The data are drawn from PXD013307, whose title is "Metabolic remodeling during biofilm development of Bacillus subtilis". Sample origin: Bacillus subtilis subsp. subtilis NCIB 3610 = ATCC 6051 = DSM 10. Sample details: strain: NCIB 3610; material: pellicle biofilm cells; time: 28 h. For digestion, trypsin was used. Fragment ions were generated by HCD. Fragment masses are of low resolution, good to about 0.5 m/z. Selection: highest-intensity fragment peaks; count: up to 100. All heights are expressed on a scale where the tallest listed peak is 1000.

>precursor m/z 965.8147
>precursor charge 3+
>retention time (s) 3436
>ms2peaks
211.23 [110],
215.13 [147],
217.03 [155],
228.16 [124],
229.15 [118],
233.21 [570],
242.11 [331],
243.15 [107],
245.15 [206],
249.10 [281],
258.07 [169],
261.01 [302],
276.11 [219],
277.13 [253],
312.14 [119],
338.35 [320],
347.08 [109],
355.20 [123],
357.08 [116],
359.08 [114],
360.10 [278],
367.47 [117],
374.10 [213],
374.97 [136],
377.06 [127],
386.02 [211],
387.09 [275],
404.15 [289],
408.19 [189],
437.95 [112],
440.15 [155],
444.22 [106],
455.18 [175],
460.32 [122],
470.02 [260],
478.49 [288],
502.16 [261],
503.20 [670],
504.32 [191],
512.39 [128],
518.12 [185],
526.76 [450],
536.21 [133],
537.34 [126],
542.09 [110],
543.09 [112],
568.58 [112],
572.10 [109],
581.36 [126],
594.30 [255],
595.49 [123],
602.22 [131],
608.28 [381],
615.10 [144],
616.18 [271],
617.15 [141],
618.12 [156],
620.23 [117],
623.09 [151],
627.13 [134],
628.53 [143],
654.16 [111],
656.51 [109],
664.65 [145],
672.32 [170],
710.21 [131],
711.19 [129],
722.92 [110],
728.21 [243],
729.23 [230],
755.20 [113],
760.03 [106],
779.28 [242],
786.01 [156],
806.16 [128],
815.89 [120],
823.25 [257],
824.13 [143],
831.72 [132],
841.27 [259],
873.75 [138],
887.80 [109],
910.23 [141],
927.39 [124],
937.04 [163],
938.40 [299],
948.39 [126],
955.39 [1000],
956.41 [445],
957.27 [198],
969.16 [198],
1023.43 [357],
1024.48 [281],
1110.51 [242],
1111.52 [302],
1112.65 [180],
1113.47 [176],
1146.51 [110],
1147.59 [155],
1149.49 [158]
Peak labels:
276.11 → y2
404.15 → y3
503.20 → y4
779.28 → y6
1023.43 → y8
1110.51 → y9
627.13 → b5
728.21 → b6
841.27 → b7
955.39 → b8
526.76 → b9++
608.28 → b10++
258.07 → y2-H2O
387.09 → y3-NH3
710.21 → b6-H2O
937.04 → b16++ or y23+++
504.32 → y4 M+1
956.41 → b8 M+1
1024.48 → y8 M+1
Suggested sequence: SLHC[Carbamidomethyl]ETLNPYLQLTDSPFYIVQEK
Assignment confidence: 99%
Runners-up: none
PTMs: carbamidomethylation on C4; Chemical formula: C131H199N31O41S; Precursor error: +2.1 ppm; Matched intensity: 31%; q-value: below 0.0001; Protein: Polyketide synthase PksJ (pksJ, P40806); Organism: Bacillus subtilis; Precursor neutral mass: 2894.422 Da